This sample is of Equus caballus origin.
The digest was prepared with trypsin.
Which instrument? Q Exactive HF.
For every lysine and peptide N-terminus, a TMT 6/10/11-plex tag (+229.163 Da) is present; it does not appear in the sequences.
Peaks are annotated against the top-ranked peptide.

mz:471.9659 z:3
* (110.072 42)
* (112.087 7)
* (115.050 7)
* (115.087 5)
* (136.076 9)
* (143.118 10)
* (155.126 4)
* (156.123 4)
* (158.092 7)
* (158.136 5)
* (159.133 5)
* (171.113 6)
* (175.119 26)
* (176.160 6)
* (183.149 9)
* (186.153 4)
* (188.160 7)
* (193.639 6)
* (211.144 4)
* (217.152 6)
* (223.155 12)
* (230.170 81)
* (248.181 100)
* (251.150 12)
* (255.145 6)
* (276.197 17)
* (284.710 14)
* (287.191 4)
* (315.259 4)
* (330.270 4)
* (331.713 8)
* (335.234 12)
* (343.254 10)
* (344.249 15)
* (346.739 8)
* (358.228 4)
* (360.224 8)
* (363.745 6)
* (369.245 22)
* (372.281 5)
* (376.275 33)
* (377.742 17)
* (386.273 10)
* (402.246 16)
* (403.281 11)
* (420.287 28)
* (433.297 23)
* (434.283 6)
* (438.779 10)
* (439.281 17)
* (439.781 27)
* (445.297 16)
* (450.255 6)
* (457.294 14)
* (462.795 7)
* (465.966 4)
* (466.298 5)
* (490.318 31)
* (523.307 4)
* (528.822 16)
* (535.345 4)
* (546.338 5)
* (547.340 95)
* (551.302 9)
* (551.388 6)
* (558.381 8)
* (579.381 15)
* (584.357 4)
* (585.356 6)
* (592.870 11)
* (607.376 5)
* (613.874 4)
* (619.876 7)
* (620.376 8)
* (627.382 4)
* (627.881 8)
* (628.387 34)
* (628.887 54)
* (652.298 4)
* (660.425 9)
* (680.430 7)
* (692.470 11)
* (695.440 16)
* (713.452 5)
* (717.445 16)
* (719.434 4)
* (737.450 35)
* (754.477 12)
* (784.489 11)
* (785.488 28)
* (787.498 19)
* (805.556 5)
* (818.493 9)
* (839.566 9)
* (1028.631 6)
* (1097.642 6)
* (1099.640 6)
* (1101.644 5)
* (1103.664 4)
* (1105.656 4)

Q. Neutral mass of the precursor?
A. Mass (neutral) 1412.876 Da, computed as (m/z − 1.00728) × 3.

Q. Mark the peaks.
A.
* 376.275 = y1
* 433.297 = y2
* 217.152 = y2²⁺
* 490.318 = y3
* 547.340 = y4
* 660.425 = y5
* 717.445 = y6
* 818.493 = y7
* 1028.631 = y9
* 386.273 = b1
* 193.639 = b1²⁺
* 754.477 = b5
* 377.742 = b5²⁺
* 434.283 = b6²⁺
* 462.795 = b7²⁺
* 579.381 = b3-NH3
* 680.430 = b4-NH3
* 737.450 = b5-NH3
* 465.966 = precursor-H2O³⁺
* 112.087 = imm(R-NH3)
* 230.170 = intact tag
* 466.298 = precursor-H2O³⁺ 13C

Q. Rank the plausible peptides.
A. RPITGLGGGK
Probability correct: 99%

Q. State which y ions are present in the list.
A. y1, y2, y3, y4, y5, y6, y7 and y9.